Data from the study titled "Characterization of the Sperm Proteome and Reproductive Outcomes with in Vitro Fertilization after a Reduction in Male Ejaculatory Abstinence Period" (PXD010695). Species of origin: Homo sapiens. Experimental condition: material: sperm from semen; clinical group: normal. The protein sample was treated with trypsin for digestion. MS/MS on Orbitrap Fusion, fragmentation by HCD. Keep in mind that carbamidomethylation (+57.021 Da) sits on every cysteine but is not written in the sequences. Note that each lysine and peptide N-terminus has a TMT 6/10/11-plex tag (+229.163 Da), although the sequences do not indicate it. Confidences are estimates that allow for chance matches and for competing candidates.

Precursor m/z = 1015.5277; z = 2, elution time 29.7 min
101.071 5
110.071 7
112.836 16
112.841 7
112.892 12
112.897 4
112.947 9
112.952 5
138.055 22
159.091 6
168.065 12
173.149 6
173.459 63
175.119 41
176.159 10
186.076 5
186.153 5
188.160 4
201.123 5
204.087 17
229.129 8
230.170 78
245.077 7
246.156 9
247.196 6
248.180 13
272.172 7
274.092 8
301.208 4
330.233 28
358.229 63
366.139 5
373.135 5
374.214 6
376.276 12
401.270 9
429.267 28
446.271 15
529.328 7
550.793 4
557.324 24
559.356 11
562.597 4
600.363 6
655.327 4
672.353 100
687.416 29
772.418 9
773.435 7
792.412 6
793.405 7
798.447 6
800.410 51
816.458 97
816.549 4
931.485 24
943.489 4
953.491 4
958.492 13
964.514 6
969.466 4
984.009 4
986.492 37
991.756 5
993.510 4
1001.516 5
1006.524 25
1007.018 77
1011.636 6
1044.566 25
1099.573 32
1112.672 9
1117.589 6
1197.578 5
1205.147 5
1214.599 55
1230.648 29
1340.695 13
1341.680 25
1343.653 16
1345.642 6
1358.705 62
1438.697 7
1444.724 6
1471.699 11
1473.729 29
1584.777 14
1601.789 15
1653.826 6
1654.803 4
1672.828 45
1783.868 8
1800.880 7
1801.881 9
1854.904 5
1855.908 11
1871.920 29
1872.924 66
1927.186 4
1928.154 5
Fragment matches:
101.071  immonium Q
159.091  immonium W
175.119  y1
201.123  int(LS)
229.129  y2-NH3
230.170  intact tag
245.077  int(DE)
246.156  y2
330.233  a1
358.229  b1
373.135  int(DEQ)
401.270  a2
429.267  b2
446.271  y4
529.328  a3
557.324  b3
559.356  y5
655.327  b4-NH3
672.353  b4
687.416  y6
772.418  a5
798.447  y7-H2O
800.410  b5
816.458  y7
931.485  y8
958.492  a6
969.466  b6-NH3
986.492  b6
1006.524  prec-H2O++
1007.018  prec-NH3++
1044.566  y9
1099.573  b7
1197.578  b8-NH3
1214.599  b8
1230.648  y10
1340.695  y11-H2O
1341.680  y11-NH3
1343.653  b9
1358.705  y11
1471.699  b10
1473.729  y12
1584.777  b11
1601.789  y13
1654.803  b12-NH3
1672.828  y14
What it could be:
- QAQDQWLDEQLSIAR (very strong, 99%)
PTMs: only the fixed ones
Chemical formula: C85[13C]4H141N24[15N]O29
Calculated monoisotopic mass: 2029.0432 Da
Precursor mass error: -1.1 ppm
Intensity explained: 69%
Cleavages seen: 13 of 14
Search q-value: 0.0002
Source protein: Serine/threonine-protein phosphatase CPPED1 (CPPED1, Q9BRF8)
Residues: 179-193
Organism: Homo sapiens
Neutral mass: 2029.041 Da